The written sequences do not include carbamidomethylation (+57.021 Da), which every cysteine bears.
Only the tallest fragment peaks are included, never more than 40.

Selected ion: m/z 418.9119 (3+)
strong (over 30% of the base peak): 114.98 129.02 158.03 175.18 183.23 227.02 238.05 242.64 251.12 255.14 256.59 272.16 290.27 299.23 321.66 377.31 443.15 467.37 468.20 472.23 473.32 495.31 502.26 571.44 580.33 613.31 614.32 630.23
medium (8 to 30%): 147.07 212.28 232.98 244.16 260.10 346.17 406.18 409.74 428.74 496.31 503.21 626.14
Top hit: RRAGAIQMVPR
Match confidence: confident, 99%
Modifications: none; Elemental formula: C52H95N21O13S; Calculated monoisotopic mass: 1253.7139 Da; Explained intensity: 37%; Cleavages seen: 7 of 10; Species: Chlamydomonas reinhardtii; Precursor neutral mass: 1253.714 Da
Fragment assignments:
a1: 129.02
y1: 175.18
b5²⁺: 256.59
y2: 272.16
b7²⁺: 377.31
b8²⁺: 443.15
y9²⁺: 472.23
y4: 502.26
y4 M+1: 503.21
y5: 630.23

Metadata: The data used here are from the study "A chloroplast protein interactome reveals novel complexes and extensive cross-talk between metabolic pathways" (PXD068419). Sample origin: Chlamydomonas reinhardtii. Cryo-ground cells, digitonin solubilization, anti-FLAG magnetic bead pull-down with 3xFLAG peptide elution, short SDS-PAGE, in-gel trypsin digestion; nanoLC C18 30-min gradient, Orbitrap Fusion Lumos DDA positive mode, HCD ion-trap MS2. Recorded for this sample: material: cells; genotype: expressing Venus-3xFLAG-tagged chloroplast protein; treatment: anti-FLAG affinity purification; medium: TP medium, air bubbling, 150 umol photons m-2 s-1 light; extract: FLAG pull-down eluate, in-gel tryptic digest. Peptides were produced with trypsin as the protease. Instrument of acquisition: Orbitrap Fusion Lumos. Low-resolution MS/MS; allow 0.5 m/z on fragment masses.